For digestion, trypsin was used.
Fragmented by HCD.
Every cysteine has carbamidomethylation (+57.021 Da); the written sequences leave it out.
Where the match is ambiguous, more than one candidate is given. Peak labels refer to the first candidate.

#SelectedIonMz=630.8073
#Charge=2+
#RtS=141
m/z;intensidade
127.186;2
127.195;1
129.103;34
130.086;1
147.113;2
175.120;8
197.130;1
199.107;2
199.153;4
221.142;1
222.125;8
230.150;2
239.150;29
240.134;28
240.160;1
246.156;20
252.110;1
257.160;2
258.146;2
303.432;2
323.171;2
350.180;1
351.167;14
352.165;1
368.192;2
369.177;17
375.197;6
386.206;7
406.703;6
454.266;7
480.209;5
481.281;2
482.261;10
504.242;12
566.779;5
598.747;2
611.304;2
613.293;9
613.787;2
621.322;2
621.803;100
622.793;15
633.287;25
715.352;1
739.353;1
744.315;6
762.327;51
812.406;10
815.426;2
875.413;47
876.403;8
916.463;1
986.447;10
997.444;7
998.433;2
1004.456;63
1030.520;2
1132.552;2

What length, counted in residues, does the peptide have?
The peptide has 10 residues.

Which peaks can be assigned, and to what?
621.80 → parent-H2O^2
1004.46 → y8
762.33 → y6
875.41 → y7
239.15 → b2-H2O
240.13 → b2-NH3
633.29 → y5
246.16 → y2
369.18 → b3-NH3
504.24 → y4
482.26 → b4-NH3
986.45 → y8-H2O
175.12 → y1
386.21 → b3
997.44 → b8-H2O
744.32 → y6-H2O
375.20 → y3
566.78 → y9^2
257.16 → b2
1132.55 → y9
611.30 → b5-NH3
368.19 → b3-H2O
481.28 → b4-H2O
998.43 → b8-NH3
258.15 → KE internal
230.15 → KE-CO internal

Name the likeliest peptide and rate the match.
- QKEIEEEEAR, 0.99

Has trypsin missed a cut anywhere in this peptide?
Count: 1. Location: after K2.

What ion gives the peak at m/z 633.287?
The identity of the m/z 633.287 peak is y5: the last 5 residues (EEEAR), charge 1+.

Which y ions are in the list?
y1, y2, y3, y4, y5, y6, y7, y8 and y9.